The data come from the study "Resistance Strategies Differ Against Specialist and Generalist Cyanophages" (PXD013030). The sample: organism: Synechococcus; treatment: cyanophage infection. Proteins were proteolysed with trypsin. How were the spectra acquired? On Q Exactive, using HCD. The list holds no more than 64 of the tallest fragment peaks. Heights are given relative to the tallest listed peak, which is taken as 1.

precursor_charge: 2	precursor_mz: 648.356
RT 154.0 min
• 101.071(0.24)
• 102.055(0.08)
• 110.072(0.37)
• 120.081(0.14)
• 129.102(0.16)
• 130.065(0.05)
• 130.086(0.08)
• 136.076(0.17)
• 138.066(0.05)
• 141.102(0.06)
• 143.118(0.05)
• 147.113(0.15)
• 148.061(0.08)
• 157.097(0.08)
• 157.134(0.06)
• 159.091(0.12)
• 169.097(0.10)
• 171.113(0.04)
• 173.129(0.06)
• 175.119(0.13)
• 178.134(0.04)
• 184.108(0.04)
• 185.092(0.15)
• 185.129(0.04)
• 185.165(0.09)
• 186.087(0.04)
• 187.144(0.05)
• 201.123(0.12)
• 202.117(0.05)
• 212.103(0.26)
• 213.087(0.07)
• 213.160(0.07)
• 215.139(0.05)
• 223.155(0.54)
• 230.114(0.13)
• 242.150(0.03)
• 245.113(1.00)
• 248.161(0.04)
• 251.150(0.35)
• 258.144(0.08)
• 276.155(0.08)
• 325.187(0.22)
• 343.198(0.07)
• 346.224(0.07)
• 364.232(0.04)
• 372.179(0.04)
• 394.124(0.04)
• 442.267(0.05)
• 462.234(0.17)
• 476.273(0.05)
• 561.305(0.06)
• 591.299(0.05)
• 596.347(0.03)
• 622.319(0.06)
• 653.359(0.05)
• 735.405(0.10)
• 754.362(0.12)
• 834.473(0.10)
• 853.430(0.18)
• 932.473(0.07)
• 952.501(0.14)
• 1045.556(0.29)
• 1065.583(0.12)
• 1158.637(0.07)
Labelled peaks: 102.06: imm. E, 110.07: imm. H, 129.10: y1-H2O, 130.09: y1-NH3, 147.11: y1, 159.09: imm. W, 223.16: a2, 251.15: b2, 258.14: y2-H2O, 276.16: y2, 346.22: b3-H2O, 364.23: b3, 372.18: int(LEE), 462.23: y3, 561.31: y4, 622.32: b5, 735.41: b6, 834.47: b7, 932.47: y7, 1045.56: y8, 1158.64: y9
Peptide candidates: {"HILEEIVWEK": "99%"}
Mods: none
Calculated monoisotopic mass: 1294.6921 Da
Intensity explained: 39%
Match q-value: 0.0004
Order not fixed by the main ion series: none